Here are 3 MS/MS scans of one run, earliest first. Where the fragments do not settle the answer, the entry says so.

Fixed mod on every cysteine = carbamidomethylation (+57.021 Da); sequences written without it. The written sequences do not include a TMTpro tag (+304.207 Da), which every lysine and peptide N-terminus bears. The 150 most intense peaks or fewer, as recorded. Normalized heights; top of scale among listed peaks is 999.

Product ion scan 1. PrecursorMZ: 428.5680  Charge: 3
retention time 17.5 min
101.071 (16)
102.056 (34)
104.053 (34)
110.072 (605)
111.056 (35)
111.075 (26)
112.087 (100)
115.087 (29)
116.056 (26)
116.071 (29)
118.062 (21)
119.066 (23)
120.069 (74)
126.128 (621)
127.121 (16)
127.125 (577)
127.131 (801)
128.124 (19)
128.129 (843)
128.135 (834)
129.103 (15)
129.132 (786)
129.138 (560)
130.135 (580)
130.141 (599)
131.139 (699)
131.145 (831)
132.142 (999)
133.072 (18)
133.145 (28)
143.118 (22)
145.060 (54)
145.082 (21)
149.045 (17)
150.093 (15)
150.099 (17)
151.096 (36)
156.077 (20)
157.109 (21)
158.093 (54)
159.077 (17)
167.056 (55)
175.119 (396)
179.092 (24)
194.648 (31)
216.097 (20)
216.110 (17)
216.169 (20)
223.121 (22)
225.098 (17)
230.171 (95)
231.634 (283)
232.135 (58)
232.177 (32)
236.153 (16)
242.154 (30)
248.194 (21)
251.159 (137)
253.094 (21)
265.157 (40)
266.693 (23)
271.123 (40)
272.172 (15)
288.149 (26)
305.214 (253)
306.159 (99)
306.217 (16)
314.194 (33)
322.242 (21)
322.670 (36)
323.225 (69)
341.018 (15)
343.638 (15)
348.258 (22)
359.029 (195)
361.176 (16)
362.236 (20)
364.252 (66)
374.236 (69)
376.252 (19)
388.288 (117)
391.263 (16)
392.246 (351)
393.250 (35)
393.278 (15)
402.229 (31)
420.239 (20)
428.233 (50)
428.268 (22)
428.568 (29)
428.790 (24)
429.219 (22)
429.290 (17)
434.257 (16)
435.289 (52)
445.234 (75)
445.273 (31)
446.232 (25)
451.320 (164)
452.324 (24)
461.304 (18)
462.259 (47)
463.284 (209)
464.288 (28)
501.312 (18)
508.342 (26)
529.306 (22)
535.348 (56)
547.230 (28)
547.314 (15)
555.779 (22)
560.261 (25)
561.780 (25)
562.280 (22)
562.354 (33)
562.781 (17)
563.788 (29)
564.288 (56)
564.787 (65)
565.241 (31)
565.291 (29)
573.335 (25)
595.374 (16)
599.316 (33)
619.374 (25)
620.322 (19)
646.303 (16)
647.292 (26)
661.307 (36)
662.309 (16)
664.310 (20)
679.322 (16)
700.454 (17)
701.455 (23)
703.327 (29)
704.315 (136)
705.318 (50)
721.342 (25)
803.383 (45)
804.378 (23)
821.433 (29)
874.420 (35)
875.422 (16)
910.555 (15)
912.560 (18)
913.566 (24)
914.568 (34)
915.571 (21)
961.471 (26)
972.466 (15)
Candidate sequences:
#1 SAVGSDMRR as its M+1 isotope, probability 0.99
PTMs: only the fixed ones
Explained intensity: 75%
Cleavages seen: 6 of 8
Measured neutral mass: 1282.682 Da (M+1 peak)
Ions assigned: Imm-M = 104.053 | Imm-R-NH3 = 112.087 | reporter ion = 126.128 | reporter ion = 127.121 | reporter ion = 127.125 | reporter ion = 127.131 | reporter ion = 128.124 | reporter ion = 128.129 | reporter ion = 128.135 | reporter ion = 129.132 | reporter ion = 129.138 | reporter ion = 130.135 | reporter ion = 130.141 | reporter ion = 131.139 | reporter ion = 131.145 | reporter ion = 132.142 | reporter ion = 133.145 | y1-H2O = 157.109 | y1-NH3 = 158.093 | y1 = 175.119 | y3-NH3++ = 223.121 | y3++ = 231.634 | y3++ iso1 = 232.135 | tag ion = 305.214 | tag ion iso1 = 306.217 | y2-NH3 = 314.194 | y6++ = 361.176 | a1 = 364.252 | b1 = 392.246 | b1 iso1 = 393.250 | precursor+++ = 428.233 | precursor+++ iso1 = 428.568 | a2 = 435.289 | y3-NH3 = 445.234 | b2-H2O = 445.273 | y8++ = 446.232 | y3 = 462.259 | b2 = 463.284 | b2 iso1 = 464.288 | y4-NH3 = 560.261 | b3 = 562.354 | b4 = 619.374 | y5-NH3 = 647.292 | y6-H2O = 703.327 | y6-NH3 = 704.315 | y6-NH3 iso1 = 705.318 | y6 = 721.342 | y7-NH3 = 803.383 | b6 = 821.433 | y8-NH3 = 874.420 | y8-NH3 iso1 = 875.422

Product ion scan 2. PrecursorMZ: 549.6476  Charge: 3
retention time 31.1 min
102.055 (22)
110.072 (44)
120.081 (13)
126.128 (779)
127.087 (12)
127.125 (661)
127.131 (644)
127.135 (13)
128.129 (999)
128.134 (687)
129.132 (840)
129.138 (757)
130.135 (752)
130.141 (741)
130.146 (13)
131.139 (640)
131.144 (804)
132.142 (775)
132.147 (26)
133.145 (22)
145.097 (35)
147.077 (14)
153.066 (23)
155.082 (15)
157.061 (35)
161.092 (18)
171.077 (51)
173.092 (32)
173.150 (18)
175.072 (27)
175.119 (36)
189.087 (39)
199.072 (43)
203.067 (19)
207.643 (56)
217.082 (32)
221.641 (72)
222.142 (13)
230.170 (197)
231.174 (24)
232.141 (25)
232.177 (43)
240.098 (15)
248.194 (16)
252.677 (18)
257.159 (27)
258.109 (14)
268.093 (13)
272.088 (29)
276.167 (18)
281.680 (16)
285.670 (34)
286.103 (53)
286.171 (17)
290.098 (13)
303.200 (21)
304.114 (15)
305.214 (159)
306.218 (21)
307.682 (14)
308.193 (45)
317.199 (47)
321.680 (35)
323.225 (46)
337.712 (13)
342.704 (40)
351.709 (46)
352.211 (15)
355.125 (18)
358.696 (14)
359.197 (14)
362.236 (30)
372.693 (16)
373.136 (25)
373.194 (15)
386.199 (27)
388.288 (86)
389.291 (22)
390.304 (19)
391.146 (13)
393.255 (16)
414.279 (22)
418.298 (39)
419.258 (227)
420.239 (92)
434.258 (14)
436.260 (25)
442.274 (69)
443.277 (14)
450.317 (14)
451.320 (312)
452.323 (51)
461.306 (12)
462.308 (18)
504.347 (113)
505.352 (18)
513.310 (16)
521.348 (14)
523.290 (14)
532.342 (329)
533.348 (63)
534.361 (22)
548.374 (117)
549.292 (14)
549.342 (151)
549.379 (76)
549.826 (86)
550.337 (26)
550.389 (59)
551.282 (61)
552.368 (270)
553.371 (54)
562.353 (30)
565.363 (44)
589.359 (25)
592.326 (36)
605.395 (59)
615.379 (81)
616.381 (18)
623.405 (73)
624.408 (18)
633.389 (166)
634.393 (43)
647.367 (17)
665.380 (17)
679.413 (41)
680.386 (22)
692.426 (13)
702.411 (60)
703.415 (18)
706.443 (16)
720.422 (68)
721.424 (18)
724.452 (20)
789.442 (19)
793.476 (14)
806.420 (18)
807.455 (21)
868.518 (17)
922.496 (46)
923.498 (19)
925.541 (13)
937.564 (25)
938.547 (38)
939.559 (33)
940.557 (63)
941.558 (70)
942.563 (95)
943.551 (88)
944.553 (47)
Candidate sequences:
#1 GGITSSDTATK as its M+1 isotope, probability 0.99
PTMs: only the fixed ones
Explained intensity: 79%
Cleavages seen: 10 of 10
Measured neutral mass: 1645.921 Da (M+1 peak)
Ions assigned: reporter ion = 126.128 | reporter ion = 127.125 | reporter ion = 127.131 | reporter ion = 127.135 | reporter ion = 128.129 | reporter ion = 128.134 | reporter ion = 129.132 | reporter ion = 129.138 | reporter ion = 130.135 | reporter ion = 130.141 | reporter ion = 130.146 | reporter ion = 131.139 | reporter ion = 131.144 | reporter ion = 132.142 | reporter ion = 132.147 | reporter ion = 133.145 | TA-CO internal = 145.097 | SS-CO internal = 147.077 | TA-H2O internal = 155.082 | SS-H2O internal = 157.061 | TS-CO internal = 161.092 | TS-H2O internal = 171.077 | TA internal = 173.092 | SS internal = 175.072 | TS internal = 189.087 | DT-H2O internal = 199.072 | SD internal = 203.067 | DT internal = 217.082 | SSD-H2O internal = 272.088 | SDT-H2O internal = 286.103 | SSD internal = 290.098 | y3-H2O++ = 303.200 | SDT internal = 304.114 | tag ion = 305.214 | tag ion iso1 = 306.218 | b1 = 362.236 | TSSD internal = 391.146 | b2 = 419.258 | y1 = 451.320 | y1 iso1 = 452.323 | a3 = 504.347 | a3 iso1 = 505.352 | b3 = 532.342 | b3 iso1 = 533.348 | y2-H2O = 534.361 | y2 = 552.368 | y2 iso1 = 553.371 | y3-H2O = 605.395 | b4-H2O = 615.379 | b4-H2O iso1 = 616.381 | y3 = 623.405 | y3 iso1 = 624.408 | b4 = 633.389 | b4 iso1 = 634.393 | a5 = 692.426 | b5-H2O = 702.411 | b5-H2O iso1 = 703.415 | y4-H2O = 706.443 | b5 = 720.422 | b5 iso1 = 721.424 | y4 = 724.452 | b6-H2O = 789.442 | b6 = 807.455

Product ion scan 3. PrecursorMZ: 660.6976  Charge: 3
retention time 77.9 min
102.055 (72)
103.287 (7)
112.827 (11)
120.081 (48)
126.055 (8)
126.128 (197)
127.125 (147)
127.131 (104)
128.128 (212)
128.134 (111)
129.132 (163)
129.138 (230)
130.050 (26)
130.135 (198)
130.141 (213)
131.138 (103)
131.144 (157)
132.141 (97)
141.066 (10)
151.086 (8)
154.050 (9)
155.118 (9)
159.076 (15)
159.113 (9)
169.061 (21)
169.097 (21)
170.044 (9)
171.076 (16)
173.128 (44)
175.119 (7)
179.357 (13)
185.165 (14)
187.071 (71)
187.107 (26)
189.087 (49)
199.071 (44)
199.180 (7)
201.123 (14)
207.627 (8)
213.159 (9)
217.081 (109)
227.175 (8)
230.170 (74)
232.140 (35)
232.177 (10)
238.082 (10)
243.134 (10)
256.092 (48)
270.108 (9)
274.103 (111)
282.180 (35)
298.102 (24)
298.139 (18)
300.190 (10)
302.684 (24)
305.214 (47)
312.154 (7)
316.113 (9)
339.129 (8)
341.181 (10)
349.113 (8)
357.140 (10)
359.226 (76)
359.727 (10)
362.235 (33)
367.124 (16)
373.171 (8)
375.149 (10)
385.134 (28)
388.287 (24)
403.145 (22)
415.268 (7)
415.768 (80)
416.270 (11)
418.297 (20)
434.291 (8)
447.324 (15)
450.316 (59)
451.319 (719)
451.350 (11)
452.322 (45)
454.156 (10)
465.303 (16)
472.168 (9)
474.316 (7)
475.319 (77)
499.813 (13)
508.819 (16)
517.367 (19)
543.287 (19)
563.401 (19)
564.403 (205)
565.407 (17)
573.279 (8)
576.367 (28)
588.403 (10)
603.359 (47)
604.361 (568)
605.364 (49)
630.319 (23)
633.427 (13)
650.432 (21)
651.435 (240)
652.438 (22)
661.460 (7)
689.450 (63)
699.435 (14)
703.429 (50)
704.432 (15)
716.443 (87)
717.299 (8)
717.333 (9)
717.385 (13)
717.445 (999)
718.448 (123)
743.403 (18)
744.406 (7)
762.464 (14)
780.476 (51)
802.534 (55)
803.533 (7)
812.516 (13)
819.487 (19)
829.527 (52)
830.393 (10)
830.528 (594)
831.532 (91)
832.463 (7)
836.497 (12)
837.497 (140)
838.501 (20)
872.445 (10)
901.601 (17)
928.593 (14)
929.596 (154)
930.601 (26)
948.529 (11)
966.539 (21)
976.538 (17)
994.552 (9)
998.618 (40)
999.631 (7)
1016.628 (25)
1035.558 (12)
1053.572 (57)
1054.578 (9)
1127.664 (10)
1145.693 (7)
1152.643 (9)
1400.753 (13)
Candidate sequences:
#1 LVADFGSLELSPVDGR as its M+1 isotope, probability 0.70
Measured neutral mass: 1979.071 Da (M+1 peak)
Ions assigned: Imm-E = 102.055 | Imm-F = 120.081 | reporter ion = 126.128 | reporter ion = 127.125 | reporter ion = 127.131 | reporter ion = 128.128 | reporter ion = 128.134 | reporter ion = 129.132 | reporter ion = 129.138 | reporter ion = 130.135 | reporter ion = 130.141 | reporter ion = 131.138 | reporter ion = 131.144 | reporter ion = 132.141 | y1 = 175.119 | y2 = 232.140 | tag ion = 305.214 | b1 = 418.297 | b2 = 517.367 | y5 = 543.287 | b3 = 588.403 | y6 = 630.319 | b4 = 703.429 | b4 iso1 = 704.432 | y7 = 743.403 | y7 iso1 = 744.406 | y8 = 872.445 | b7-H2O = 976.538 | b7 = 994.552

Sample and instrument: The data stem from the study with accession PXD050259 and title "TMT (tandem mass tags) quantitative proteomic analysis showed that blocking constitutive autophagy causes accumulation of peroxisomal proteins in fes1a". Source organism: Arabidopsis thaliana. The study asks how autophagy contributes to acquired thermotolerance in Arabidopsis lacking the HSP70 co-chaperone FES1a. atg7 and atg7 fes1a seedlings were heat-acclimated, exposed to lethal heat stress and allowed to recover for 24 h, with unstressed seedlings as controls, in three biological replicates. Proteomes were compared by TMT quantitative proteomics. The proteins had been digested by trypsin. Instrument: Q Exactive HF; fragmentation: HCD.